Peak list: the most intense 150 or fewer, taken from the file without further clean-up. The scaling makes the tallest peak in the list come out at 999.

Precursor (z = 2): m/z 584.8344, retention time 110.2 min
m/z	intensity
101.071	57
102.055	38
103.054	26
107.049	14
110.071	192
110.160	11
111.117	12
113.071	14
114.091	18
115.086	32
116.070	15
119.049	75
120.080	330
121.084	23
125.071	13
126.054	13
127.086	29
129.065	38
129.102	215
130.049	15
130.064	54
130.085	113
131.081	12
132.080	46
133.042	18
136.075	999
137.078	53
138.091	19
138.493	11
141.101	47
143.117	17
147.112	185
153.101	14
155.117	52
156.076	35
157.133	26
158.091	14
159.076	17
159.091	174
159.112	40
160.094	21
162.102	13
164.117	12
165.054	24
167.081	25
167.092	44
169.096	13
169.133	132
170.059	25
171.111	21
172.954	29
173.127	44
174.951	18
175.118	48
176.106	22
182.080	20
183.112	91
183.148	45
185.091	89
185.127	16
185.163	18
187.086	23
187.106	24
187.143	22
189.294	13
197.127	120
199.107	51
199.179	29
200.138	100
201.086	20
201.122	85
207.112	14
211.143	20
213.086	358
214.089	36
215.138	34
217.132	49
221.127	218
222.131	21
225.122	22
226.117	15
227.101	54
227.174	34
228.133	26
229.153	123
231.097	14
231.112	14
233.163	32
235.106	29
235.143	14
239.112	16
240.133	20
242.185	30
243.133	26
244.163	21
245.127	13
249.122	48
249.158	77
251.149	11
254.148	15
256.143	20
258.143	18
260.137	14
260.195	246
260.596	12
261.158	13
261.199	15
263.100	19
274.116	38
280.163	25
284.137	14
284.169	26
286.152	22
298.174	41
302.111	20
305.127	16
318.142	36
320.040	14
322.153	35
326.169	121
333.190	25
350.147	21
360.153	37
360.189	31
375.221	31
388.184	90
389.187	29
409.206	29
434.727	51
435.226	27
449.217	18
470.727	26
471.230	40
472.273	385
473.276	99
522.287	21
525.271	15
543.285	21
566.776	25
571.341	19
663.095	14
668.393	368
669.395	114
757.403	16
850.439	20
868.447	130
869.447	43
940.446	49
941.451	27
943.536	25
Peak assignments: 101.071 [Q immonium], 129.102 [y1-H2O+], 130.085 [y1-NH3+], 136.075 [Y immonium], 137.078 [Y immonium iso1], 147.112 [y1+], 197.127 [a2+], 207.112 [b2-H2O+], 225.122 [b2+], 242.185 [y2-H2O+], 260.195 [y2+], 261.199 [y2+ iso1], 326.169 [internal-PDI], 360.189 [a3+], 375.221 [y3+], 388.184 [b3+], 389.187 [b3+ iso1], 409.206 [internal-PVPD], 472.273 [y4+], 473.276 [internal-YIPV], 522.287 [internal-PVPDI], 571.341 [y5+], 668.393 [y6+], 669.395 [y6+ iso1]
Top hit: (-17.03)-QIYIPVPDIK (0.99)
PTMs: cyclisation to pyroglutamate on the N-terminus; Molecular formula: C57H89N11O15; Calculated monoisotopic mass: 1167.6540 Da; Error: +0.2 ppm; Bonds covered: 8 of 9; Protein match: BMA-SPG-7, isoform d (bma-spg-7, A0A0I9NBH9); Protein positions: 500-509; Precursor neutral mass: 1167.654 Da

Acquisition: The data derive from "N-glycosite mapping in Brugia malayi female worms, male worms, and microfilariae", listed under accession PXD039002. The sample originates from Brugia malayi. Sample details: material: microfilariae; time: microfilariae; treatment: PNGase F deglycosylation in 18O water; extract: total tryptic peptides (no enrichment). The peptides come from proteins digested with trypsin. Tandem mass spectra were obtained on Q Exactive by means of HCD fragmentation.